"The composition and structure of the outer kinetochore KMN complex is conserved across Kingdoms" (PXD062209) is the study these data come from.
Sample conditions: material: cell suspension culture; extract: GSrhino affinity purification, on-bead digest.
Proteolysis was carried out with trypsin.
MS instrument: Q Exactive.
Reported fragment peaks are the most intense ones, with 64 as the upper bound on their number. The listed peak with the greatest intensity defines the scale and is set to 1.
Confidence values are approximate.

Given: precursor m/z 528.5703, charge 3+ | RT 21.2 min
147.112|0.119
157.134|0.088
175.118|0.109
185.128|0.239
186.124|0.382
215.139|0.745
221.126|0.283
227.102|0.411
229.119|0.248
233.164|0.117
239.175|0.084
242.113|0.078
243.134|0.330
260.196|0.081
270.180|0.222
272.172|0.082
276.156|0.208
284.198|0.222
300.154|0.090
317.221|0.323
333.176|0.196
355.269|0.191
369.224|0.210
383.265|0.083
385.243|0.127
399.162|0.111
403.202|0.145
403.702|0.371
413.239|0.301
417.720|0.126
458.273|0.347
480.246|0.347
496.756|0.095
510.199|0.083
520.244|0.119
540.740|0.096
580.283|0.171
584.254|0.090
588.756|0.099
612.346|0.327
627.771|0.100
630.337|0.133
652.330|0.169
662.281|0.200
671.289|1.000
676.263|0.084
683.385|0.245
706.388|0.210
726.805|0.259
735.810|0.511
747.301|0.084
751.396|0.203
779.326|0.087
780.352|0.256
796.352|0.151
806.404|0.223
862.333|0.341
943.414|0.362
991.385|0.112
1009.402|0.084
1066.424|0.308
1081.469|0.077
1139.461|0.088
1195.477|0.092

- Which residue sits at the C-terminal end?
  Glutamate (E).

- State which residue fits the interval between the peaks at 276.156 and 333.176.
  Difference 57.020, in line with glycine (G) (residue mass 57.021).

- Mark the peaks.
  276.16 is y2, 333.18 is y3, 480.25 is y4, 780.35 is y7, 943.41 is y8, 540.74 is y9++, 584.25 is y10++, 627.77 is y11++, 671.29 is y12++, 735.81 is y13++, 243.13 is b2, 662.28 is y12-H2O++, 726.81 is y13-H2O++, 215.14 is a2, 399.16 is int. SSSH

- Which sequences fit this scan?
  LESSSHYNADFGKE
Confidence: 99%
Lower-ranked matches: none